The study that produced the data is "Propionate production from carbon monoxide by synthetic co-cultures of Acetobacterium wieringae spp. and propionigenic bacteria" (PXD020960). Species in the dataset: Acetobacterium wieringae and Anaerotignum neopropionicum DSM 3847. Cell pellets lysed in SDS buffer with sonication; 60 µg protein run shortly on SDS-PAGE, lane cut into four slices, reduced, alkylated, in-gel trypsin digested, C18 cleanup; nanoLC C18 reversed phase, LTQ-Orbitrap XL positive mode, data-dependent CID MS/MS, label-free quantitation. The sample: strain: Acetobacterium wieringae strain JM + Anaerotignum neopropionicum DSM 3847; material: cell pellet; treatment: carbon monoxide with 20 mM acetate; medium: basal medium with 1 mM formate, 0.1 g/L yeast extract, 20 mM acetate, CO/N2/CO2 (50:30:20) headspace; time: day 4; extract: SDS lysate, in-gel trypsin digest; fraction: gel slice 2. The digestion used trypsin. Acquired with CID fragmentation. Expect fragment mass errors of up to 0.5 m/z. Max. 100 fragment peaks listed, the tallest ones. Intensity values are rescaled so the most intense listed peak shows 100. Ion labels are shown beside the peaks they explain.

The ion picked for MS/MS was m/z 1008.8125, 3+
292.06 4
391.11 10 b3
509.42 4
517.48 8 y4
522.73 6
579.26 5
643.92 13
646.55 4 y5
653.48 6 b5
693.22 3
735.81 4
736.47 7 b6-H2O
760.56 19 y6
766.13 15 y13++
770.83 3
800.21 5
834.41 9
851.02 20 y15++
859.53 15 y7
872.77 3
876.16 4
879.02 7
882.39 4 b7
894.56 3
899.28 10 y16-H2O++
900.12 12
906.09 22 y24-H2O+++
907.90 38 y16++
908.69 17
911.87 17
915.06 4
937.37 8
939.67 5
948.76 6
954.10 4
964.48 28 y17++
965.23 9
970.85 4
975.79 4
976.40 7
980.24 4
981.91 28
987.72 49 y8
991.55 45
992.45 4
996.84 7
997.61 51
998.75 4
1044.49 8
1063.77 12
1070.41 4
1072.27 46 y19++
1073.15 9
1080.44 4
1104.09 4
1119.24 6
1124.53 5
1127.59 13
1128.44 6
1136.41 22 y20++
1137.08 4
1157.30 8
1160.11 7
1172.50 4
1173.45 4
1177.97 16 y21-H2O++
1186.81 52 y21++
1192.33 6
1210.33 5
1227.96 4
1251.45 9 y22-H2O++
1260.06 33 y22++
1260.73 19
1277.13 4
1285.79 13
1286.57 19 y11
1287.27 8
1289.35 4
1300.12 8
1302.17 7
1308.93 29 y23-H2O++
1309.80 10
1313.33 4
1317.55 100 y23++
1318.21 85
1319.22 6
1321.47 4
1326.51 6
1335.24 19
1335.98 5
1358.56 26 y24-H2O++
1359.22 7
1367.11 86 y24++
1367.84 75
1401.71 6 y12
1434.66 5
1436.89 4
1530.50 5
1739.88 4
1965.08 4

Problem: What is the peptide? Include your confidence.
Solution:
1) YQVDM(ox)TQNTINGIEDEIGKVNEEVNR | 0.99

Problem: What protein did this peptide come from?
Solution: Peptidoglycan DD-metalloendopeptidase family protein (LNN31_04940, A0ABY6HHM0, Acetobacterium wieringae), residues 45 to 70 (shared; other genes: 2).

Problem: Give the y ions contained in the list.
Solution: y4, y5, y6, y7, y8, y11, y12, y13, y15, y16, y17, y19, y20, y21, y22, y23 and y24.

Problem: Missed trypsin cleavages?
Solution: The number of missed sites is 1: after K19.

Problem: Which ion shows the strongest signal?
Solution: You are looking at y23++ at m/z 1317.55, which corresponds to the last 23 residues (DMTQNTINGIEDEIGKVNEEVNR), charge 2+.